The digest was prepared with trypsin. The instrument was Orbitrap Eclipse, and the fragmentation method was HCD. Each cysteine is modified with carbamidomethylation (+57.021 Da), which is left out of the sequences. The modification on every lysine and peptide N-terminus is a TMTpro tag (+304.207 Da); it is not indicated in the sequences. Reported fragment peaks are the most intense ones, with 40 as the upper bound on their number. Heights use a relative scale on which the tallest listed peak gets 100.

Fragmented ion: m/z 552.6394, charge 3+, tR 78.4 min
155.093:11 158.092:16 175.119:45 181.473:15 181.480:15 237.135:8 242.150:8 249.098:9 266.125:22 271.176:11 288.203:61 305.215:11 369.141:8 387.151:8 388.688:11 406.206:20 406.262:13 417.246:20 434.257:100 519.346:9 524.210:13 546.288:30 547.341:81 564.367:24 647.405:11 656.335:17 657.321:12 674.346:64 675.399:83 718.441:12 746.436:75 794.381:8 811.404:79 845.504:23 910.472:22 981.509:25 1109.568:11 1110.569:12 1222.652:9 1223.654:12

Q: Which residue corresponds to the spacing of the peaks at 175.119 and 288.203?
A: Observed difference: 113.084. Matching residue: leucine or isoleucine (L/I). Residue mass: 113.084.

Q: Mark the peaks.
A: 175.119 is y_1 +R, 288.203 is y_2 +L, 417.246 is y_3 +E, 546.288 is y_4 +E, 674.346 is y_5 +Q, 811.404 is y_6 +H, 406.206 is y_6²⁺, 910.472 is y_7 +V, 981.509 is y_8 +A, 1109.568 is y_9 +Q, 1222.652 is y_10 +L, 434.257 is b_1 +E, 547.341 is b_2 +L, 675.399 is b_3 +Q, 746.436 is b_4 +A, 845.504 is b_5 +V, 158.092 is y_1-NH3, 271.176 is y_2-NH3, 656.335 is y_5-H2O, 657.321 is y_5-NH3, 794.381 is y_6-NH3, 406.262 is a_1, 519.346 is a_2, 647.405 is a_3, 718.441 is a_4, 237.135 is internal-VH, 242.150 is internal-LQ, 266.125 is internal-HQ, 369.141 is internal-QEE-H2O, 387.151 is internal-QEE, 524.210 is internal-HQEE, 305.215 is cleaved tag, 1110.569 is y_9 iso1, 1223.654 is y_10 iso1

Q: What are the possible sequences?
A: ELQAVHQEELR
Confidence in the match: firm, 99%

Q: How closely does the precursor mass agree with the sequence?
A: The calculated m/z comes out at 552.6394, for an error of 0.0 ppm.

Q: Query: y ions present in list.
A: y1, y2, y3, y4, y5, y6, y7, y8, y9 and y10.

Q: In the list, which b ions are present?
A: b1, b2, b3, b4 and b5.